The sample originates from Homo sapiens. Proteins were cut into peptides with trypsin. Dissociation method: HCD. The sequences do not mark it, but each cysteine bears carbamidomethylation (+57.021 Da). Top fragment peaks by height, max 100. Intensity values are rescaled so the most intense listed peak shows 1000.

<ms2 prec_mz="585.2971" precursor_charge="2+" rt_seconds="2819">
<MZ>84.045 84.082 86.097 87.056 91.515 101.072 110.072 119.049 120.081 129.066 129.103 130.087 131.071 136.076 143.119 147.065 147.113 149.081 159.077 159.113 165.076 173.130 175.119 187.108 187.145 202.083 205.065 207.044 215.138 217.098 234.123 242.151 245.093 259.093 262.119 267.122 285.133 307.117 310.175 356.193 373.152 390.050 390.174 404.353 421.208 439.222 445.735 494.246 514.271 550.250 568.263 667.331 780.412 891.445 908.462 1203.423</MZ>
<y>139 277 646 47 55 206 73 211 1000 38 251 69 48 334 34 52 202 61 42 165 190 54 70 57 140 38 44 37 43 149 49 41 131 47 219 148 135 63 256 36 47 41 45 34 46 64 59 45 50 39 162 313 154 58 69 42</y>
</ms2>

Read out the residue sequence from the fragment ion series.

The precursor ion (m/z 585.2971, charge 2+) has a neutral mass of 1168.580 Da.

The y-ion series, read from the C-terminus, with a start of 19.018 (water plus a proton):
y1 147.113: +128.095 = K
y2 310.175: +163.062 = Y
y3 439.222: +129.047 = possibly E
y4 568.263: +129.041 = E
y5 667.331: +99.068 = V
y6 780.412: +113.081 = L/I
y7 908.462: +128.050 = Q
Between the last y ion and the whole peptide (MH+): 261.12 = possibly F + N

b ladder as read from the N-terminus, with a proton (1.007) as the base:
b2 262.119: +261.112 = possibly F + N
b3 390.174: +128.055 = Q

From these steps alone: <gap 261.112>QLVE<gap 129.047>YK. Any L could be I.

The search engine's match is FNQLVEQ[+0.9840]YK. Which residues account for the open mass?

FN accounts for the 261.112 gap (calc. 261.111).
Q[+0.9840] accounts for the 129.047 gap (calc. 129.043).
The whole peptide comes to 1168.576 Da, against 1168.580 measured.

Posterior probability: 99%
Matched peaks:
147.11 → y1
310.18 → y2
439.22 → y3
568.26 → y4
667.33 → y5
780.41 → y6
908.46 → y7
262.12 → b2
390.17 → b3
129.10 → y1-H2O
130.09 → y1-NH3
421.21 → y3-H2O
550.25 → y4-H2O
891.45 → y7-NH3
445.74 → y7-H2O++
245.09 → b2-NH3
373.15 → b3-NH3
234.12 → a2
242.15 → QL internal
259.09 → EQ[+0.9840] internal
356.19 → NQL internal
84.05 → imm. E-H2O
84.08 → imm. K-NH3
86.10 → imm. L/I
87.06 → imm. N
101.07 → imm. Q
120.08 → imm. F
136.08 → imm. Y